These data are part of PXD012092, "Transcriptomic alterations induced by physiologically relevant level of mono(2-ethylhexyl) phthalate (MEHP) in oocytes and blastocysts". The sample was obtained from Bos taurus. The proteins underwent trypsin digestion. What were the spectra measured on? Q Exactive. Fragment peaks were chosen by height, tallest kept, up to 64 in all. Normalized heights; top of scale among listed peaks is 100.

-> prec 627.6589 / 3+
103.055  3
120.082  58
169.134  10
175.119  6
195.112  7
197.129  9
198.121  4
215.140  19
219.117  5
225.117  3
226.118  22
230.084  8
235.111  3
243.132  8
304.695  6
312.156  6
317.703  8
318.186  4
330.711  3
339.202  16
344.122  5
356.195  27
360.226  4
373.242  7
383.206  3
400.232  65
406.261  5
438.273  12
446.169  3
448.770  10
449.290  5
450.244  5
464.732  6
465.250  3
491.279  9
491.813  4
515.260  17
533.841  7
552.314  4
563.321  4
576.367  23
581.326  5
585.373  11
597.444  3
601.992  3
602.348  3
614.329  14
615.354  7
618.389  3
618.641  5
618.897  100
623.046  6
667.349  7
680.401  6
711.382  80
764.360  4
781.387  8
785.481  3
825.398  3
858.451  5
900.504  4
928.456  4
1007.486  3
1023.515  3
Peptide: ELPQLVNDNFPVDPQR (confident)
Modified residues: none
Formula: C83H129N23O27
Calculated mass: 1879.9428 Da
Precursor error: +6.4 ppm
Intensity explained: 55%
Bonds covered: 9 of 15
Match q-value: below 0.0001
Protein's organism: Bos taurus
Precursor neutral mass: 1879.955 Da
Order not shown by the fragments: E1-L2, P3-L5, N7-N9, P14-Q15
Annotated peaks:
- 120.082: F immonium
- 169.134: int PV-CO
- 175.119: y1
- 197.129: int PV
- 215.140: a2
- 226.118: int PQ
- 243.132: b2
- 312.156: int PVD
- 339.202: int LPQ
- 344.122: int NDN
- 356.195: y6(2+)
- 383.206: y3-NH3
- 400.232: y3
- 438.273: int PQLV
- 515.260: y4
- 552.314: int PQLVN
- 563.321: b5-H2O
- 581.326: b5
- 614.329: y5
- 680.401: b6
- 711.382: y6
- 858.451: y7
- 1023.515: b9